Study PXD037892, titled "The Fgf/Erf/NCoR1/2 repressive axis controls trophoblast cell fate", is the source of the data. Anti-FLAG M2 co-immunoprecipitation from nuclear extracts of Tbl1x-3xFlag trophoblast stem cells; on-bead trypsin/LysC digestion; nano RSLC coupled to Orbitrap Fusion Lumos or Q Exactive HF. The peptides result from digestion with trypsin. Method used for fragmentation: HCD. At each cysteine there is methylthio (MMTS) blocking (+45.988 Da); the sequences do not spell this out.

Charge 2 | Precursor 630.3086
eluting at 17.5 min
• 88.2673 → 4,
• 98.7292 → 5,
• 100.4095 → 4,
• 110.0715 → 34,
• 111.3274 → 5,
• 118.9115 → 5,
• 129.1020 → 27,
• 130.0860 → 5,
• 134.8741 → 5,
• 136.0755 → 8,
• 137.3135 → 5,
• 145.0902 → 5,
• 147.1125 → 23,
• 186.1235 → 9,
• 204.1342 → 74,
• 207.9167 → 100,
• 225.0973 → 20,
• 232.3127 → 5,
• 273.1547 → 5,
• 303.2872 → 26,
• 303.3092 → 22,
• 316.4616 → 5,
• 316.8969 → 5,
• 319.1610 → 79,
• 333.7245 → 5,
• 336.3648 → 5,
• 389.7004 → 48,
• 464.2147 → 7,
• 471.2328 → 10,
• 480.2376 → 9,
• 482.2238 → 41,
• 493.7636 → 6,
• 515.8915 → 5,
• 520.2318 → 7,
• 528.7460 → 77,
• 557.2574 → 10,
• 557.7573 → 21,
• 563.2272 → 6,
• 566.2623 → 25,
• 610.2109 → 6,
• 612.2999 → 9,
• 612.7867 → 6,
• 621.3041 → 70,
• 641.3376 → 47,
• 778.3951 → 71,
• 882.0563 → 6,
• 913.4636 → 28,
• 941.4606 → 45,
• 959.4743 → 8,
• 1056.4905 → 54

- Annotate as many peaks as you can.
  y1 at 147.1125 | y2 at 204.1342 | y3 at 319.1610 | y4 at 482.2238 | b5 at 641.3376 | b6 at 778.3951 | b6 2+ at 389.7004 | b7 at 941.4606 | b7 2+ at 471.2328 | b8 at 1056.4905 | b8 2+ at 528.7460 | b9 2+ at 557.2574 | y1-H2O at 129.1020 | y1-NH3 at 130.0860 | y2-H2O at 186.1235 | y4-H2O at 464.2147 | b8-NH3 2+ at 520.2318 | a7 at 913.4636 | precursor-H2O 2+ at 621.3041 | H immonium at 110.0715 | Y immonium at 136.0755

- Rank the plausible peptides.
  1) RQNLEHYN[Deamidated]GK 99%

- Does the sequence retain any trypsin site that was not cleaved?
  The missed-cleavage count is 1, with no cut after R1.

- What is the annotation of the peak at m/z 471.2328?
  The signal at m/z 471.2328 is annotated b7 2+: the first 7 residues (RQNLEHY), charge 2+.